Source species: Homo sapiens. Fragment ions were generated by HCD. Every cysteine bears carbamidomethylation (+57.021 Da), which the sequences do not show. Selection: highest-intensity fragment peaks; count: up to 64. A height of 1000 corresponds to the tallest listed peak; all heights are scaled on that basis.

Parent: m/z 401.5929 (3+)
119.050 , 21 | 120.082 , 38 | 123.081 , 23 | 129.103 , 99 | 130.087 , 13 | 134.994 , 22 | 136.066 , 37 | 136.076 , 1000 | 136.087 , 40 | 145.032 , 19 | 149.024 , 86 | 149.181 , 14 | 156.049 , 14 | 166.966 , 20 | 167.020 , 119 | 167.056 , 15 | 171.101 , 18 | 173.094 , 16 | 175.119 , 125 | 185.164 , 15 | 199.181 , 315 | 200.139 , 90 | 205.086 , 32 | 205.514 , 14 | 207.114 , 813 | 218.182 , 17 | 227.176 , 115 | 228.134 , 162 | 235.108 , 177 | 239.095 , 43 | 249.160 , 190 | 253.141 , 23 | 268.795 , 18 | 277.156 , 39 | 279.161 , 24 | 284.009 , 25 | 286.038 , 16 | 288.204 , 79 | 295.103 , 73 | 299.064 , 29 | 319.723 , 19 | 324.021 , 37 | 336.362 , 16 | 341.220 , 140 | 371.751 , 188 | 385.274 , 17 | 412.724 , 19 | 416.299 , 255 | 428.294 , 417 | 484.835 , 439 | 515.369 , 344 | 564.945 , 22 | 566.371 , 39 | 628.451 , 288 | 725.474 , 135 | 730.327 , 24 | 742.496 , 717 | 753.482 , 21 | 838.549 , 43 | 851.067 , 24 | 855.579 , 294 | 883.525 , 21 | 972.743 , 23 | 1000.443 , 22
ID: AYLLNLVLKR - 0.98
Molecular formula: C57H99N15O13
Monoisotopic mass: 1201.7547 Da
Precursor mass error: +1.8 ppm
Share of listed intensity explained: 83%
Backbone bonds with an ion: 8 of 9
Order not shown by the fragments: L8-K9
Peak annotations: 136.076 -> imm(Y); 207.114 -> a2; 742.496 -> y6; 484.835 -> y8++; 428.294 -> y7++; 515.369 -> y4; 199.181 -> internal LL-CO; 855.579 -> y7; 628.451 -> y5; 416.299 -> y3; 249.160 -> internal YL-CO; 371.751 -> y6++; 235.108 -> b2; 228.134 -> internal LN; 341.220 -> internal LLN; 725.474 -> y6-NH3; 175.119 -> y1; 227.176 -> internal LL; 200.139 -> y3-NH3++; 838.549 -> y7-NH3; 277.156 -> internal YL; 566.371 -> y9++; 883.525 -> b8-NH3